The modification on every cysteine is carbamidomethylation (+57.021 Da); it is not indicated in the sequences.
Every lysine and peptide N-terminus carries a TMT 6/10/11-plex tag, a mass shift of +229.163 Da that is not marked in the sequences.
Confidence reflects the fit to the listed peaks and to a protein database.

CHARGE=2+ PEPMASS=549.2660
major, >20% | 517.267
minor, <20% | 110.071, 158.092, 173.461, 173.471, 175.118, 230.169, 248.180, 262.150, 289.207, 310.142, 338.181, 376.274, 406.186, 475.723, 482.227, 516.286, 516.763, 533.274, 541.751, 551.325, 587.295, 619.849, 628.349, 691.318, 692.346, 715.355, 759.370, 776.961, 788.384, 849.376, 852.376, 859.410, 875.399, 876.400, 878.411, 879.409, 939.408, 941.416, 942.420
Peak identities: y1-NH3 at 158.092; y1 at 175.118; whole tag at 230.169; a1 at 289.207; y3 at 406.186; prec-CH4SO++ at 517.267; b4-CH4SO at 628.349; b4 at 692.346; b5-CH4SO at 788.384; b5 at 852.376
Interpretation: SM(+15.99)LDCAR, probable
PTMs: oxidation on M2
Theoretical neutral mass: 1096.5208 Da
Precursor error: -3.1 ppm
Matched intensity: 60%
Protein: Autophagy-related protein 9 (CTHT_0048320, G0SAZ3)
Position in protein: 1161-1167
Organism: Chaetomium thermophilum
Neutral mass: 1096.517 Da

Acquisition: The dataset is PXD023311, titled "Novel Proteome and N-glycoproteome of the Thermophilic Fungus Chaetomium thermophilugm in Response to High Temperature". Source organism: Thermochaetoides thermophila. Sample details: strain: CGMCC 3.17990; material: mycelium; medium: CCM medium; time: 3 days growth; temperature: 30, 50 and 55 °C mixed in one TMT set; fraction: 11. Protein digestion was performed with trypsin. Instrument used: Q Exactive Plus. Fragmentation used: HCD.